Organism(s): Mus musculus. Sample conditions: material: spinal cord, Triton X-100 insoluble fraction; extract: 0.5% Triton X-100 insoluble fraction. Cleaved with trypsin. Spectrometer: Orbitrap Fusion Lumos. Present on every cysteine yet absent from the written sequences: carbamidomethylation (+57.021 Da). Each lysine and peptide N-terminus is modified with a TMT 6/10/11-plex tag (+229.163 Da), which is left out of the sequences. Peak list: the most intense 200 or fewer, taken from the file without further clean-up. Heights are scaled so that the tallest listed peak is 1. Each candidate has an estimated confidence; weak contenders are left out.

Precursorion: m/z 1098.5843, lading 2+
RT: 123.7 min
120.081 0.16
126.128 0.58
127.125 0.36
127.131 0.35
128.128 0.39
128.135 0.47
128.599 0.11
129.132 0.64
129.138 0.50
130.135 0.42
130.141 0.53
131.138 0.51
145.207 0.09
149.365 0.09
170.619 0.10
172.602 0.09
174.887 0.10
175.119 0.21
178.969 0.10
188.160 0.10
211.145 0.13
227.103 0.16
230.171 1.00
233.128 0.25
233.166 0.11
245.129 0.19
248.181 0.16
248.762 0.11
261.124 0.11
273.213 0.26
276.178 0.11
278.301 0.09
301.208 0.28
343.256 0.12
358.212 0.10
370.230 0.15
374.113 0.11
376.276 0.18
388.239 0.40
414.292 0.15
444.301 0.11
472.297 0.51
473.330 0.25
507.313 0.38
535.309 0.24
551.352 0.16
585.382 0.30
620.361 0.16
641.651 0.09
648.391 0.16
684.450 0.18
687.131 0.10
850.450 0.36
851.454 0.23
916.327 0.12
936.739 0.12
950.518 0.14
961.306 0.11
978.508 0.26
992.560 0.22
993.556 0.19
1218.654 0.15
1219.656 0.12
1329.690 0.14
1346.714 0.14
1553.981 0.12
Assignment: ASFLSDQPEPYLPFLSR (confidence 98%)
Modified residues: only the fixed ones; Elemental formula: C100[13C]4H155N22[15N]O29; Calculated mass: 2195.1466 Da; Intensity explained: 66%; Bond coverage: 8 of 16; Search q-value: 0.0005; Order not fixed by the main ion series: S5-D6, P8-E9, P10-S16
Interpreted peaks: 120.081 [imm F], 126.128 [tag reporter], 127.125 [tag reporter], 127.131 [tag reporter], 128.128 [tag reporter], 128.135 [tag reporter], 129.132 [tag reporter], 129.138 [tag reporter], 130.135 [tag reporter], 130.141 [tag reporter], 131.138 [tag reporter], 175.119 [y1], 230.171 [whole tag], 273.213 [a1], 301.208 [b1], 358.212 [y3-NH3], 370.230 [b2-H2O], 388.239 [b2], 507.313 [a3], 535.309 [b3], 648.391 [b4], 850.450 [b6], 851.454 [b6 isotope], 950.518 [a7], 978.508 [b7], 992.560 [y8], 993.556 [y8 isotope], 1218.654 [y10], 1219.656 [y10 isotope], 1329.690 [y11-NH3], 1346.714 [y11]